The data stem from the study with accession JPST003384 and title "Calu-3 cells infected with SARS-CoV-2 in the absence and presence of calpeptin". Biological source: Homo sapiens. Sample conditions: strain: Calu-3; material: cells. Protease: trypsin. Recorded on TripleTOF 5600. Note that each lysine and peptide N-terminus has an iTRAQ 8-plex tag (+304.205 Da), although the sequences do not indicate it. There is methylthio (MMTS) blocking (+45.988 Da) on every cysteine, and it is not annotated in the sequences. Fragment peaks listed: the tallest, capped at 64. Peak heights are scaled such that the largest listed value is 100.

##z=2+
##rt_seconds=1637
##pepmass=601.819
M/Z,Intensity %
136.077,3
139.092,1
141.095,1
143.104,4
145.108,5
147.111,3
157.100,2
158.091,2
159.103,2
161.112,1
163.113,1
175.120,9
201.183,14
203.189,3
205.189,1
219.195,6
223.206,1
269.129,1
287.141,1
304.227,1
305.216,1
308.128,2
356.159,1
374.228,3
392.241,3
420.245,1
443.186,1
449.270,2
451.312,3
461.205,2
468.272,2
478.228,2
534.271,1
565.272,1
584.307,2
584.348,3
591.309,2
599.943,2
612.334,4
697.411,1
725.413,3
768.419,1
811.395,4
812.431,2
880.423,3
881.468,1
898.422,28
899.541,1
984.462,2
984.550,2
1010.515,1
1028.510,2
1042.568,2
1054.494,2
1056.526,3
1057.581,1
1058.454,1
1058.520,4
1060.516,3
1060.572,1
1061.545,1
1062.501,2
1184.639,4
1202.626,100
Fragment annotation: y1 +R = 175.120, y4 +SSE = 478.228, y5 +L = 591.309, y7 +GY = 811.395, b1 +S = 392.241, b2 +G = 449.270, b3 +Y = 612.334, b4 +L = 725.413, b5 +S = 812.431, b7 +SE = 1028.510, y1-17 = 158.091, y4-17 = 461.205, b6-18 = 881.468, b7-18 = 1010.515, precursor = 1202.626, imm. Y = 136.077
Hits:
1. SGYLSSER: firm, 99%
Chemical formula: C44[13C]7H83N14[15N]O18 | Theoretical neutral mass: 1201.6246 Da | Matched intensity: 51% | Cleavages seen: 6 of 7 | Organism: Homo sapiens | Observed mass: 1201.623 Da